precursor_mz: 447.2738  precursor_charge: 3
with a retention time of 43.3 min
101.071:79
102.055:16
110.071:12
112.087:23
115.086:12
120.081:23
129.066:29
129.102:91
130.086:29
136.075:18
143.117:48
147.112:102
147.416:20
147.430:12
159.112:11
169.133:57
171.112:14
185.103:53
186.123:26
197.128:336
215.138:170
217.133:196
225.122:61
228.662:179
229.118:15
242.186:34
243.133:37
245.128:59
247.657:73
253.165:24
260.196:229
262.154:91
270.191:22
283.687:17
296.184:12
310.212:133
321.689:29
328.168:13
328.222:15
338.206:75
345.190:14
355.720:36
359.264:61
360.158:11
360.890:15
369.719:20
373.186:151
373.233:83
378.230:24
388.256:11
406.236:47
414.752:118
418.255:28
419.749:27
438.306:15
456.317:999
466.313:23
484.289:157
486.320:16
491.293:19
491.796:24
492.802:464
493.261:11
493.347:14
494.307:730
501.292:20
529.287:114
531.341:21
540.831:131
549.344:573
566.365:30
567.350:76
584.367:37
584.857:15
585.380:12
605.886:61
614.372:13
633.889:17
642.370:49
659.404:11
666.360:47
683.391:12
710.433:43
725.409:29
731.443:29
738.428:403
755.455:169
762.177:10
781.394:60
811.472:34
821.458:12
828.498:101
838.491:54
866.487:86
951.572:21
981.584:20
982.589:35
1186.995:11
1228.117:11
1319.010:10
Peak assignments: 101.071 immonium Q | 102.055 a1 | 112.087 immonium R-NH3 | 120.081 immonium F | 129.102 y1-H2O | 130.086 y1-NH3 | 147.112 y1 | 169.133 PV-CO internal | 197.128 PV internal | 215.138 a2 | 217.133 PF-CO internal | 225.122 b2-H2O | 228.662 y4^2 | 242.186 y2-H2O | 243.133 b2 | 245.128 PF internal | 247.657 b4-H2O^2 | 260.196 y2 | 270.191 LR internal | 296.184 b5-H2O^2 | 310.212 PVL internal | 328.222 a3 | 338.206 b3-H2O | 359.264 y3 | 369.719 b6-H2O^2 | 373.186 PFQ internal | 406.236 y7-NH3^2 | 414.752 y7^2 | 438.306 y4-H2O | 456.317 y4 | 484.289 y8-NH3^2 | 492.802 y8^2 | 494.307 b4-H2O | 529.287 RPFQ internal | 540.831 y9-NH3^2 | 549.344 y9^2 | 567.350 y5-NH3 | 605.886 y10^2 | 731.443 y6 | 738.428 b6-H2O | 811.472 y7-NH3 | 828.498 y7 | 866.487 b7-H2O
Sequence: ELLRPFQPVLK
Assignment confidence: firm
Runners-up: n/a
Modified residues: none | Precursor mass error: -2.1 ppm | Intensity explained: 80% | Precursor neutral mass: 1338.800 Da | Stretches of unproven order: F6-Q7

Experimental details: Sample details: run type: standard. Spectra were acquired by HCD fragmentation. These are synthetic peptides, not a digest.